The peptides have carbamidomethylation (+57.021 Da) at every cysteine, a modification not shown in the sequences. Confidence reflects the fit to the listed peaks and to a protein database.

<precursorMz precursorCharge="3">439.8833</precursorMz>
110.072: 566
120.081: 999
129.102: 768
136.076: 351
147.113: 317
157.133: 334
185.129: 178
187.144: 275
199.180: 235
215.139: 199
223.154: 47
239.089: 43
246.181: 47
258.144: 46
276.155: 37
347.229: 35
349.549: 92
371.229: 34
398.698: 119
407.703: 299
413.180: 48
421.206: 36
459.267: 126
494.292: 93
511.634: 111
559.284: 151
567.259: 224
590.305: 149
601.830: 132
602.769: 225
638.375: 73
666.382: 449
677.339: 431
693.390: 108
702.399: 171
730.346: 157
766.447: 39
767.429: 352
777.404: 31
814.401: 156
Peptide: LADGFHSMGINR, 0.99
Mods: none | Matched intensity: 46% | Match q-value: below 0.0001 | Source protein: UDP-Glucose Glycoprotein glucosylTransferase (uggt-1, Q9GPA0) | Residues: 381-392 | Neutral mass: 1316.628 Da
Explained peaks:
110.072: 566 = imm. H
120.081: 999 = imm. F
129.102: 768 = ?
136.076: 351 = ?
147.113: 317 = ?
157.133: 334 = a(2)
185.129: 178 = b(2)
187.144: 275 = ?
199.180: 235 = ?
215.139: 199 = ?
223.154: 47 = ?
239.089: 43 = ?
246.181: 47 = ?
258.144: 46 = ?
276.155: 37 = ?
347.229: 35 = ?
349.549: 92 = ?
371.229: 34 = ?
398.698: 119 = y(7)-H2O^2
407.703: 299 = y(7)^2
413.180: 48 = ?
421.206: 36 = ?
459.267: 126 = y(4)
494.292: 93 = ?
511.634: 111 = ?
559.284: 151 = ?
567.259: 224 = y(10)^2
590.305: 149 = y(5)
601.830: 132 = ?
602.769: 225 = y(11)^2
638.375: 73 = ?
666.382: 449 = ?
677.339: 431 = y(6)
693.390: 108 = ?
702.399: 171 = ?
730.346: 157 = ?
766.447: 39 = ?
767.429: 352 = ?
777.404: 31 = ?
814.401: 156 = y(7)

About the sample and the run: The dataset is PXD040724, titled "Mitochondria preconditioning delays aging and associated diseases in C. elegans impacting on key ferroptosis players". The sample was obtained from Caenorhabditis elegans. Cleavage enzyme: trypsin. Spectra were acquired on Q Exactive.